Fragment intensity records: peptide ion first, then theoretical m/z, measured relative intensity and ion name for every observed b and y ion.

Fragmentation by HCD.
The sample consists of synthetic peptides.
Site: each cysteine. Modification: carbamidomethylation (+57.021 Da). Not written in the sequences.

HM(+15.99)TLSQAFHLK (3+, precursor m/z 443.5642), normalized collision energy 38
147.1128	538 y1
250.1203	136 b4^2
260.1969	287 y2
272.6657	63 y4^2
285.1016	717 b2
293.6363	106 b5^2
386.1493	1000 b3
397.2558	531 y3
499.2333	283 b4
544.3242	272 y4
586.2654	137 b5
615.3613	481 y5
714.3239	74 b6
743.4199	68 y6
830.4519	93 y7

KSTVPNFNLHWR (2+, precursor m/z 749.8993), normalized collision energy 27
175.1190	65 y1
216.1343	37 b2
317.1819	22 b3
361.1983	28 y2
416.2504	220 b4
498.2572	33 y3
542.2778	163 y8^2
591.8120	27 y9^2
611.3412	15 y4
685.8518	65 y11^2
725.3842	22 y5
872.4526	28 y6
986.4955	35 y7
1083.5482	1000 y8
1138.6003	19 b10
1182.6167	58 y9
1283.6643	52 y10
1324.6797	18 b11
1370.6964	106 y11

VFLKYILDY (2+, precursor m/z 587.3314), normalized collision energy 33
182.0812	1000 y1
247.1441	592 b2
297.1081	741 y2
360.2282	150 b3
410.1922	82 y3
488.3231	109 b4
523.2762	43 y4
651.3865	314 b5
686.3396	44 y5
764.4705	386 b6
814.4345	181 y6
877.5546	161 b7
927.5186	345 y7
992.5815	138 b8
1074.5870	90 y8

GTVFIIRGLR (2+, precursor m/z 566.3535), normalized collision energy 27
159.0764	100 b2
175.1190	1000 y1
258.1448	120 b3
345.2245	283 y3
364.2505	71 y6^2
405.2133	229 b4
437.7847	149 y7^2
487.3189	250 y8^2
518.2973	155 b5
614.4097	71 y5
727.4937	103 y6
787.4825	162 b7
844.5040	49 b8
874.5621	101 y7
957.5880	859 b9

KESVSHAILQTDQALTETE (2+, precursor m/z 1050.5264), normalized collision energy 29
148.0604	137 y1
249.1081	347 y2
655.3409	194 b12^2
668.3362	291 b6
719.3702	314 b13^2
739.3734	399 b7
754.8888	1000 b14^2
811.4308	432 b15^2
852.4574	549 b8
861.9547	432 b16^2
926.4760	345 b17^2
965.5414	670 b9
976.9998	437 b18^2
1093.6000	185 b10

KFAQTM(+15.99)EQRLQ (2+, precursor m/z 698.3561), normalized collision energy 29
147.0764	369 y1
260.1605	160 y2
276.1707	523 b2
347.2078	284 b3
416.2616	334 y3
475.2664	99 b4
544.3202	595 y4
560.7744	132 y9^2
568.7795	492 b9^2
576.3140	92 b5
625.3215	984 b10^2
634.3086	438 y10^2
673.3628	349 y5
723.3494	78 b6
820.3982	395 y6
852.3920	204 b7
921.4459	712 y7
980.4506	81 b8
1049.5044	482 y8
1120.5415	1000 y9
1267.6100	568 y10

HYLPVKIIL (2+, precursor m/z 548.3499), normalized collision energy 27
132.1019	114 y1
245.1860	338 y2
301.1295	469 b2
369.7185	90 b6^2
414.2136	279 b3
426.2605	1000 b7^2
482.8026	641 b8^2
486.3650	47 y4
610.3348	432 b5
682.4861	244 y6
738.4297	341 b6
795.5703	230 y7
851.5138	241 b7
958.6335	95 y8

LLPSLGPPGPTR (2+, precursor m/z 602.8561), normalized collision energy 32
175.1190	24 y1
227.1754	118 b2
312.6768	128 y6^2
324.2282	4 b3
341.1876	20 y7^2
373.2194	18 y3
397.7296	15 y8^2
411.2602	27 b4
430.2408	29 y4
441.2456	9 y9^2
489.7720	1000 y10^2
524.3442	7 b5
527.2936	102 y5
546.3140	24 y11^2
581.3657	11 b6
624.3464	490 y6
681.3679	673 y7
794.4519	298 y8
881.4839	281 y9
978.5367	476 y10

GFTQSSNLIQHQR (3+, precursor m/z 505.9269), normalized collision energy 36
175.1190	196 y1
205.0972	204 b2
220.6219	52 y3^2
284.6512	15 y4^2
303.1775	216 y2
306.1448	56 b3
341.1932	61 y5^2
397.7352	38 y6^2
440.2365	485 y3
454.7567	54 y7^2
498.2727	74 y8^2
541.7887	151 y9^2
568.2950	1000 y4
605.8180	24 y10^2
656.3419	21 y11^2
681.3791	596 y5
794.4631	166 y6
908.5061	137 y7
995.5381	135 y8
1082.5702	279 y9

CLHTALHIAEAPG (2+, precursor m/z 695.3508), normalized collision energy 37
173.0921	1000 y2
244.1292	124 y3
274.1220	31 b2
411.1809	146 b3
417.2080	695 b7^2
473.7500	182 b8^2
509.2686	153 b9^2
512.2286	74 b4
573.7899	81 b10^2
583.2657	223 b5
609.3084	9 b11^2
694.3519	9 y7
696.3497	529 b6
807.4359	21 y8
833.4087	364 b7
946.4927	73 b8
1017.5298	47 b9
1146.5724	61 b10
1217.6095	9 b11

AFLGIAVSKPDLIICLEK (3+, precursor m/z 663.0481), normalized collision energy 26
147.1128	96 y1
219.1128	274 b2
332.1969	72 b3
389.2183	100 b4
549.2701	36 y4
550.8046	32 y9^2
573.3395	32 b6
614.8521	46 y10^2
658.3682	157 y11^2
662.3542	1000 y5
707.9023	136 y12^2
743.4209	457 y13^2
775.4382	52 y6
799.9524	113 b15^2
799.9630	113 y14^2
828.4737	463 y15^2
885.0157	249 y16^2
1100.6021	104 y9

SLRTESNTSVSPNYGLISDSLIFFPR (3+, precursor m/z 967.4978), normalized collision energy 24
175.1190	160 y1
272.1717	325 y2
419.2401	421 y3
566.3085	283 y4
679.3926	286 y5
768.8681	220 b14^2
788.3897	254 b7
797.3788	276 b15^2
853.9208	228 b16^2
869.9618	313 y15^2
879.5087	205 y7
889.4374	184 b8
910.4629	337 b17^2
913.4778	321 y16^2
953.9789	100 b18^2
976.4694	176 b9
994.5356	249 y8
1006.5280	126 y18^2
1075.5378	538 b10
1081.5676	1000 y9
1111.5504	139 b21^2
1162.5698	690 b11
1194.6517	588 y10
1315.1609	113 b24^2
1364.7573	277 y12
1373.6655	128 b13
1527.8206	104 y13

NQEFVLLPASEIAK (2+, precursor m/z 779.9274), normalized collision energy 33
147.1128	42 y1
218.1499	50 y2
243.1088	698 b2
331.2340	73 y3
372.1514	581 b3
460.2766	39 y4
519.2198	201 b4
547.3086	89 y5
618.2882	78 b5
715.3985	1000 y7
731.3723	40 b6
828.4825	340 y8
844.4564	9 b7
941.5666	393 y9
1040.6350	220 y10
1187.7035	168 y11
1316.7460	115 y12

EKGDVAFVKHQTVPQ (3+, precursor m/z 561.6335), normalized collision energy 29
147.0764	50 y1
244.1292	1000 y2
258.1448	16 b2
300.6530	2 b6^2
315.1663	14 b3
343.1976	19 y3
423.7214	2 b8^2
430.1932	26 b4
529.2617	24 b5
542.3009	20 y9^2
556.2984	50 b10^2
572.3038	6 y5
577.8195	12 y10^2
620.3276	20 b11^2
627.3537	4 y11^2
670.8515	62 b12^2
684.8671	9 y12^2
709.3628	4 y6
713.3779	26 y13^2
720.3857	224 b13^2
747.3672	24 b7
768.9121	6 b14^2
837.4577	9 y7
846.4356	17 b8
974.5306	3 b9
1154.6317	3 y10